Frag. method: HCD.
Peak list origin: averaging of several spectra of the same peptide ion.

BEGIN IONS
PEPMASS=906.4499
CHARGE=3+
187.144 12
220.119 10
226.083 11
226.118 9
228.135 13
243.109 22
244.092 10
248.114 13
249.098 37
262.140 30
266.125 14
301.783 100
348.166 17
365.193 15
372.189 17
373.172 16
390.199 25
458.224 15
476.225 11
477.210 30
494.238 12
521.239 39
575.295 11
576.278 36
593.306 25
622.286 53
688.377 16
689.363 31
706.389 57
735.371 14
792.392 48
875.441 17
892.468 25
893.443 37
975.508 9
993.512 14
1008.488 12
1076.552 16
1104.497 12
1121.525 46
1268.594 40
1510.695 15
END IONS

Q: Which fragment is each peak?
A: 228.135 int(LN), 243.109 int(NQ), 244.092 int(QD), 248.114 b2-H2O, 249.098 b2-NH3, 262.140 y2, 266.125 b2, 348.166 b3-NH3, 365.193 b3, 372.189 y3-H2O, 373.172 y3-NH3, 390.199 y3, 476.225 b4-H2O, 477.210 b4-NH3, 494.238 b4, 521.239 y4, 575.295 b5-H2O, 576.278 b5-NH3, 593.306 b5, 622.286 y5, 688.377 b6-H2O, 689.363 b6-NH3, 706.389 b6, 735.371 y6, 792.392 y7, 875.441 b7-NH3, 892.468 b7, 893.443 y8, 975.508 b8-H2O, 993.512 b8, 1076.552 b9-H2O, 1104.497 y10-NH3, 1121.525 y10, 1268.594 y11, 1510.695 y13

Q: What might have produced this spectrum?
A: QHVEVLWTTLNQFNNTGLTMQDK (confidence 0.99)

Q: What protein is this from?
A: Uncharacterized protein YcbJ (ycbJ, P0AB03), residues 150 to 172.

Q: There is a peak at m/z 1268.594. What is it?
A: m/z 1268.594 corresponds to y11, i.e. the last 11 residues (FNNTGLTMQDK), charge 1+.

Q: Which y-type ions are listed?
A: y2, y3, y4, y5, y6, y7, y8, y10, y11 and y13.